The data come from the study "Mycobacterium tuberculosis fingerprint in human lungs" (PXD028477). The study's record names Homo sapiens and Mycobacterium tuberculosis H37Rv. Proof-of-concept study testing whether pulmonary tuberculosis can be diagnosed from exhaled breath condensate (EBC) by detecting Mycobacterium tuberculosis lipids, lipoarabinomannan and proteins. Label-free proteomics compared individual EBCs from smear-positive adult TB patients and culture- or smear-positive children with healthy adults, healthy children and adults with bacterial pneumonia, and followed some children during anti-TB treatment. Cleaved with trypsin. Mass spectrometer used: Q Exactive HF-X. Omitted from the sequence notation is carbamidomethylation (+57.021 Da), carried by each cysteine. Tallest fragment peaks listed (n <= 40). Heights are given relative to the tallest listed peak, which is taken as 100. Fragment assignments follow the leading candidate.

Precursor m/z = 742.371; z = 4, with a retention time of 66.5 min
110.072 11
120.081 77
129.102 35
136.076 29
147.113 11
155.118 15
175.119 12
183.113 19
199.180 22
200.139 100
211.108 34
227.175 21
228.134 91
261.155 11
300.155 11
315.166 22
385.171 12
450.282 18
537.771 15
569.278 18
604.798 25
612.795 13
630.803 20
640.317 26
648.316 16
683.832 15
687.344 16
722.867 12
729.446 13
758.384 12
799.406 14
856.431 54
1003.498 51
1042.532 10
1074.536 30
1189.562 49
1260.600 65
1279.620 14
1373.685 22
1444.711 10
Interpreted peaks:
y1 175.119
y3 450.282
y6 799.406
y7 856.431
y8 1003.498
y9 1074.536
y9²⁺ 537.771
y10 1189.562
y11 1260.600
y11²⁺ 630.803
y12 1373.685
y12²⁺ 687.344
y13 1444.711
y13²⁺ 722.867
y14²⁺ 758.384
y20²⁺ 1042.532
b2 228.134
b3 315.166
b2-NH3 211.108
a2 200.139
internal GEL 300.155
internal PTGE 385.171
imm. F 120.081
Interpretation: NLSPNGGDKPTGELAAAIADAFGSFDKFR 99%
Modified residues: none | Monoisotopic mass: 2965.4570 Da | Share of listed intensity explained: 71% | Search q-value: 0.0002 | Order not shown by the fragments: N1-L2, P4-K9, P10-A15, S24-D26, K27-F28